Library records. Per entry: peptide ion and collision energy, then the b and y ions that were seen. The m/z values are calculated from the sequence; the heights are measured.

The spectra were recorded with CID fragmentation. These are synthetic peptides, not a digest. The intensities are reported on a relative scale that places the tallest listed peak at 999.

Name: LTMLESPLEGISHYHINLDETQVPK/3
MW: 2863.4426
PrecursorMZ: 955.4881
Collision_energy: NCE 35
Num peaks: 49
286.674 3 y5++
343.234 28 y3
346.180 124 b3
351.195 4 y6++
459.264 117 b4
465.251 5 y8++
471.293 17 y4
522.272 18 y9++
572.340 94 y5
588.306 174 b5
647.344 77 y11++
675.338 138 b6
701.383 243 y6
704.861 6 b13++
728.875 121 y12++
772.391 30 b7
786.392 26 b14++
797.405 185 y13++
816.410 152 y7
840.921 999 y14++
854.922 302 b15++
885.475 162 b8
925.973 707 y16++
929.494 245 y8
968.485 133 b17++
990.495 280 y17++
1014.518 93 b9
1025.027 122 b18++
1043.537 354 y9
1047.037 202 y18++
1071.539 44 b10
1082.541 307 b19++
1156.621 243 y10
1184.623 87 b11
1197.586 57 b21++
1261.615 529 b22++
1271.655 43 b12
1293.680 134 y11
1359.676 21 b24++
1408.714 53 b13
1456.743 209 y12
1571.777 25 b14
1593.802 23 y13
1680.834 39 y14
1708.836 18 b15
1793.918 2 y15
1821.920 6 b16
1850.940 11 y16
1935.963 4 b17

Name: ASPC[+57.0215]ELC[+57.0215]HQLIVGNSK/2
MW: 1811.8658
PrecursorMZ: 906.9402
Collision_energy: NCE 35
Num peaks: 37
348.188 13 y3
405.209 137 y4
416.160 4 b4
478.192 3 b8++
498.285 2 y9++
504.278 141 y5
542.221 5 b9++
545.202 8 b5
578.301 2 y10++
598.763 11 b10++
617.362 75 y6
655.305 11 b11++
658.286 15 b6
699.364 9 y12++
730.446 59 y7
733.350 5 b13++
779.379 17 y13++
790.371 9 b14++
818.317 49 b7
827.906 999 y14++
833.887 22 b15++
858.504 62 y8
871.422 59 y15++
955.376 46 b8
995.563 104 y9
1083.435 70 b9
1155.594 128 y10
1196.519 101 b10
1268.678 82 y11
1309.603 210 b11
1397.721 27 y12
1408.671 213 b12
1465.693 23 b13
1557.751 14 y13
1579.736 28 b14
1654.804 6 y14
1666.768 7 b15

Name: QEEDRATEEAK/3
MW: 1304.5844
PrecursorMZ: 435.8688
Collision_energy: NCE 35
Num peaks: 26
147.113 114 y1
174.100 11 y3++
218.150 999 y2
258.108 141 b2
289.145 168 y5++
324.664 49 y6++
329.643 112 b5++
347.193 184 y3
365.162 73 b6++
387.151 279 b3
402.714 374 y7++
415.686 894 b7++
460.228 828 y8++
476.235 446 y4
502.178 137 b4
524.749 830 y9++
544.728 794 b9++
577.283 473 y5
580.247 225 b10++
589.270 193 y10++
648.320 92 y6
658.279 29 b5
729.316 3 b6
804.421 9 y7
830.364 3 b7
959.406 11 b8

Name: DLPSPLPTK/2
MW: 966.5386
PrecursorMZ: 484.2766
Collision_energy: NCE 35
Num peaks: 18
147.113 1 y1
229.118 98 b2
248.160 1 y2
278.179 1 y5++
326.171 6 b3
345.213 20 y3
370.221 999 y7++
413.203 11 b4
426.763 6 y8++
458.297 1 y4
510.256 1 b5
555.350 37 y5
623.340 14 b6
642.382 20 y6
720.393 1 b7
739.435 328 y7
821.440 3 b8
852.519 1 y8

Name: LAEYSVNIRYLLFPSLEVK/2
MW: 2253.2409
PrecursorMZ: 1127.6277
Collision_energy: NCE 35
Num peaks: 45
314.171 1 b3
375.224 17 y3
477.234 6 b4
488.308 28 y4
523.318 1 y9++
564.266 7 b5
575.340 36 y5
604.850 3 y10++
605.317 12 b10++
661.859 11 b11++
663.335 6 b6
672.393 582 y6
682.900 2 y11++
718.401 8 b12++
739.443 3 y12++
777.378 17 b7
796.464 24 y13++
819.461 266 y7
840.461 14 b14++
845.998 18 y14++
883.977 7 b15++
889.514 43 y15++
890.462 29 b8
932.545 141 y8
940.519 8 b16++
971.046 244 y16++
1005.041 14 b17++
1045.629 37 y9
1046.563 104 b9
1054.575 6 b18++
1071.086 14 y18++
1208.693 48 y10
1209.626 86 b10
1322.710 202 b11
1364.794 89 y11
1435.794 469 b12
1477.878 34 y12
1582.863 999 b13
1591.921 58 y13
1679.916 12 b14
1690.989 19 y14
1766.948 22 b15
1778.021 18 y15
1880.032 45 b16
1941.084 5 y16

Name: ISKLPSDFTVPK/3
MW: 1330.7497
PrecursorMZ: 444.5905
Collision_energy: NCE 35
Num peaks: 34
147.113 5 y1
172.121 1 y3++
201.123 40 b2
221.655 1 b4++
222.644 3 y4++
244.166 104 y2
270.181 5 b5++
296.179 27 y5++
313.697 12 b6++
329.218 33 b3
343.234 49 y3
353.692 6 y6++
371.211 45 b7++
397.208 2 y7++
442.302 1 b4
444.282 1 y4
444.745 1 b8++
495.269 13 b9++
502.277 15 y9++
539.355 3 b5
544.803 8 b10++
566.324 247 y10++
591.350 54 y5
593.329 8 b11++
609.840 999 y11++
626.387 11 b6
706.377 24 y6
741.414 26 b7
793.409 8 y7
888.483 7 b8
890.462 54 y8
989.530 2 b9
1003.546 22 y9
1088.599 1 b10

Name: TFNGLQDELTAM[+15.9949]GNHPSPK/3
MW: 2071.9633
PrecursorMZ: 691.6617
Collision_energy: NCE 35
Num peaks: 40
244.166 1 y2
249.123 34 b2
283.158 4 y5++
331.198 1 y3
340.180 1 y6++
363.166 4 b3
368.690 1 y7++
420.188 7 b4
428.250 6 y4
442.208 2 y8++
477.727 3 y9++
528.251 7 y10++
533.272 4 b5
565.309 2 y5
584.793 7 y11++
649.314 12 y12++
661.330 5 b6
706.827 24 y13++
736.374 4 y7
770.857 125 y14++
776.357 2 b7
827.399 49 y15++
855.909 225 y16++
871.894 1 b16++
883.409 5 y8
905.400 52 b8
912.931 999 y17++
915.410 7 b17++
954.446 3 y9
1018.484 1 b9
1055.494 3 y10
1119.532 1 b10
1168.578 1 y11
1190.569 1 b11
1297.620 1 y12
1337.604 1 b12
1394.626 1 b13
1412.647 1 y13
1508.669 1 b14
1540.706 1 y14

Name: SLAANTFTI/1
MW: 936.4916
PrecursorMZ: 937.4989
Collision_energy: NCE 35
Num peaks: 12
272.160 14 b3
343.198 38 b4
380.218 55 y3
457.241 253 b5
481.266 42 y4
558.288 517 b6
595.309 352 y5
666.346 512 y6
705.357 999 b7
737.383 652 y7
806.404 918 b8
850.467 12 y8

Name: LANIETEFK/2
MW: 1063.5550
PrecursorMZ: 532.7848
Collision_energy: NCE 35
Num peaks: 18
185.128 168 b2
294.181 136 y2
299.171 195 b3
327.161 6 y5++
383.703 7 y6++
412.255 171 b4
423.224 62 y3
440.724 214 y7++
476.243 23 y8++
524.271 446 y4
541.298 50 b5
642.346 21 b6
653.314 732 y5
766.398 298 y6
771.388 59 b7
880.441 999 y7
918.457 41 b8
951.478 141 y8